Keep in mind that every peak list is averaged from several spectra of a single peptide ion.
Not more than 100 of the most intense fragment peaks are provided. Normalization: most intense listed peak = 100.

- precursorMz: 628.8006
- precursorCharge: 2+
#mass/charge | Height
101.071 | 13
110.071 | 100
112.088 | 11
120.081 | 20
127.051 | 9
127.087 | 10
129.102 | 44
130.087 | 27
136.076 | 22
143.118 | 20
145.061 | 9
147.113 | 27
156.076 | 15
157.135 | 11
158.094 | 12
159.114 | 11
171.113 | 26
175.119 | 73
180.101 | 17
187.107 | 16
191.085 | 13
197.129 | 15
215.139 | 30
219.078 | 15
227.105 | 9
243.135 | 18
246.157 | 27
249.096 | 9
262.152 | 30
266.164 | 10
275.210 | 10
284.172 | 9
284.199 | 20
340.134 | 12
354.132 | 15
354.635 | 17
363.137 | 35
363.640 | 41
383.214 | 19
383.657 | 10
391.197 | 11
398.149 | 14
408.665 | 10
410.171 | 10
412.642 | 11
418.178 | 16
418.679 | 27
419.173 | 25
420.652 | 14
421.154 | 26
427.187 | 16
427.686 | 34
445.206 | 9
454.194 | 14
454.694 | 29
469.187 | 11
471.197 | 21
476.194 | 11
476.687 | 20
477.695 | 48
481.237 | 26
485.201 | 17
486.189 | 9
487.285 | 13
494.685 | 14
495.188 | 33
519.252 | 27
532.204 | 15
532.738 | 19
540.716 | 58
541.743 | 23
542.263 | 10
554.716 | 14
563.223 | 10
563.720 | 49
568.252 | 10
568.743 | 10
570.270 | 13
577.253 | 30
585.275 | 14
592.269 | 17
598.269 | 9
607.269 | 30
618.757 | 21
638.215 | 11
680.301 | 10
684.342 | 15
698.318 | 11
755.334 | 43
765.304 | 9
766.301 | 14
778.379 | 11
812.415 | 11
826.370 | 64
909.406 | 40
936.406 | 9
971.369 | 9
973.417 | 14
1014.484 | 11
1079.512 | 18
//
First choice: LGLM[Oxidation]AG[Oxidation]YQESR
Estimated probability: 99%
Other candidates: none found
Modifications: oxidation on M4 and oxidation on G6
Formula: C52H85N15O19S
Theoretical neutral mass: 1255.5867 Da
Share of listed intensity explained: 22%
Backbone bonds with an ion: 8 of 10
Protein's organism: Escherichia coli
Explained peaks: {"y1+": 175.119, "y7+": 826.370, "y6+": 755.334, "y8-CH4SO+": 909.406, "y2+": 262.152, "y4+": 519.252, "b2+": 171.113, "imm. Y": 136.076, "b3+": 284.199, "a2+": 143.118, "y10-CH4SO+": 1079.512, "y8+": 973.417, "imm. Q": 101.071, "y1-NH3+": 158.094, "imm. R-NH3": 112.088, "y3+": 391.197}

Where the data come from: Species: Escherichia coli. MS/MS fragmentation: HCD.